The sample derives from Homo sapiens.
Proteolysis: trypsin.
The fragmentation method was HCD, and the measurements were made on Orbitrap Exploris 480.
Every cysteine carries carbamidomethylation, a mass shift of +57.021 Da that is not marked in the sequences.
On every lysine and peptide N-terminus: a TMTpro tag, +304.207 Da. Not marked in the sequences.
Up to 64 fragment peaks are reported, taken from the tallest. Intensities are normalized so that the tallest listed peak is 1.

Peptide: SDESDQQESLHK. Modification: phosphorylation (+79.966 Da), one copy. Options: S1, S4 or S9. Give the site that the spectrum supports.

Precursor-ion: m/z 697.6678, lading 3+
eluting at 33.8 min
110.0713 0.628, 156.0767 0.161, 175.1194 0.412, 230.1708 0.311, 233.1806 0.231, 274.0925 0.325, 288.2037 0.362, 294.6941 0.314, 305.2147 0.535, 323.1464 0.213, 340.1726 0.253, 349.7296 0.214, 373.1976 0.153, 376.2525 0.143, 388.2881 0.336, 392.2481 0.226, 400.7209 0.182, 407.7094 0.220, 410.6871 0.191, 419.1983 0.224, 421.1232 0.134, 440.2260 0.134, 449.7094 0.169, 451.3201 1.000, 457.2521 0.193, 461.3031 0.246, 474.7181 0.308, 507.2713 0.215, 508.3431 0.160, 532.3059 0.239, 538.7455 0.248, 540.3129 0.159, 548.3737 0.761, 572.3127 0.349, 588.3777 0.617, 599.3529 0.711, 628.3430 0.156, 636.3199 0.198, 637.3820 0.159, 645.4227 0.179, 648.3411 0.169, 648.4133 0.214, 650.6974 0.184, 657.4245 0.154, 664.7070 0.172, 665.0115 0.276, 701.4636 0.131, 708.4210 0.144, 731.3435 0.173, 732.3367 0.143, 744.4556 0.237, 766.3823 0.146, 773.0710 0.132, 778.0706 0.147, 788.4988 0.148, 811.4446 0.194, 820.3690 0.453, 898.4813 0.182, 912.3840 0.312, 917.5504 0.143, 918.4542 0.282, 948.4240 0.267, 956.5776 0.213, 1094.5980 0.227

Agreement with b1 at 392.2481 and b2 at 507.2713 is found for S4 but not for S1. y4 at 788.4988 and y5 at 917.5504 will fit S4 but will not fit S9. So it is S4: SDES[Phospho]DQQESLHK.

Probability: 0.99
Matched peaks:
m/z 451.3201: y1
m/z 588.3777: y2
m/z 294.6941: y2²⁺
m/z 701.4636: y3
m/z 788.4988: y4
m/z 917.5504: y5
m/z 392.2481: b1
m/z 507.2713: b2
m/z 636.3199: b3
m/z 820.3690: b5-H3PO4
m/z 948.4240: b6-H3PO4
m/z 665.0115: parent-H3PO4³⁺
m/z 110.0713: H immonium
m/z 305.2147: whole tag